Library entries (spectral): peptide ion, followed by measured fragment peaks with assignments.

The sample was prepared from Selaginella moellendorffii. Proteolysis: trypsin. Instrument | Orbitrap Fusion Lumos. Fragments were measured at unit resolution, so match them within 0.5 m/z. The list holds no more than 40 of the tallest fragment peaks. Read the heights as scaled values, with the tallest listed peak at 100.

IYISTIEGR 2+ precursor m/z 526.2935
[
    249.24(16.8) a2
    277.21(29.4) b2
    278.23(3.7)
    316.26(3.1)
    361.32(8.9) y3
    388.42(4.1) y7 2+
    390.36(12.9) b3
    442.41(4.3)
    470.12(3.7) y8 2+
    474.44(11.9) y4
    475.48(3.0) y4 iso1
    477.40(4.4) b4
    490.52(3.6)
    508.58(23.5)
    514.49(7.8)
    516.70(8.3)
    517.61(19.1) p-H2O 2+
    536.54(5.6)
    560.47(4.3) b5-H2O
    575.43(11.4) y5
    578.51(5.5) b5
    587.15(16.4)
    609.67(4.7)
    613.40(3.5)
    622.68(28.7)
    623.51(3.2)
    626.46(3.5)
    662.55(53.7) y6
    663.48(17.8) y6 iso1
    672.18(43.5)
    673.26(10.3)
    674.34(3.4)
    691.60(5.4) b6
    706.76(3.4)
    715.74(13.9)
    720.67(5.0)
    775.61(100.0) y7
    776.58(36.5) y7 iso1
    820.60(3.9) b7
    938.72(4.8) y8
]
Probability: 99%

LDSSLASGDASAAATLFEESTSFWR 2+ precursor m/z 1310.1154
[
    783.62(24.4) y6
    847.57(13.4)
    912.65(29.9) y7
    913.70(13.0) y7 iso1
    1041.74(52.8) y8
    1042.74(21.5) y8 iso1
    1128.78(15.9) b13-H2O
    1146.83(16.8) b13
    1182.03(36.9)
    1182.77(26.3)
    1188.82(100.0) y9
    1189.84(64.0) y9 iso1
    1190.77(18.7)
    1199.84(14.7) b14-H2O
    1216.84(22.3)
    1217.83(15.9)
    1283.95(12.8) y10-H2O
    1292.57(22.2)
    1301.98(27.3) y10
    1395.72(34.4)
    1396.71(31.3)
    1402.97(82.6) y11
    1404.01(57.8) y11 iso1
    1414.01(21.9) b16-H2O
    1432.08(15.3) b16
    1474.07(74.6) y12
    1475.04(44.9) y12 iso1
    1479.31(12.5)
    1545.08(73.4) y13
    1546.08(48.1) y13 iso1
    1616.10(40.0) y14
    1617.15(29.8) y14 iso1
    1703.16(42.2) y15
    1704.12(36.0) y15 iso1
    1772.52(75.2)
    1773.40(82.8)
    1774.28(52.4)
    1775.20(27.7)
    1946.21(20.5) y18
    1947.25(19.8) y18 iso1
]
Probability: 99%

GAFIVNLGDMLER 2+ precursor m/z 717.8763
[
    389.33(15.9) b4
    417.33(11.4) y3
    460.47(11.3) a5
    474.41(11.9) y8 2+
    488.39(24.4) b5
    548.43(48.5) y4
    585.52(23.5) b6-NH3
    587.61(11.2)
    602.57(24.6) b6
    654.16(18.5) y11 2+
    660.72(31.6)
    661.48(19.3)
    663.52(24.0) y5
    697.66(13.5) b7-H2O
    698.59(76.3) b7-NH3
    699.68(31.2) b7-NH3 iso1
    700.72(26.4)
    702.55(13.1) y6-H2O
    703.57(11.8)
    708.29(17.7)
    709.24(42.7) p-H2O 2+
    755.53(12.0) b8-NH3
    817.65(17.4)
    833.66(43.8) y7
    834.67(13.0) y7 iso1
    881.41(13.7)
    888.63(12.8)
    917.86(13.2)
    933.74(21.1)
    934.70(12.0)
    947.70(100.0) y8
    948.70(33.1) y8 iso1
    990.95(12.0)
    1017.70(23.1)
    1018.76(12.3)
    1020.81(36.8)
    1046.71(68.0) y9
    1047.72(28.1) y9 iso1
    1131.81(13.5) b11
    1159.91(12.4) y10
]
Probability: 99%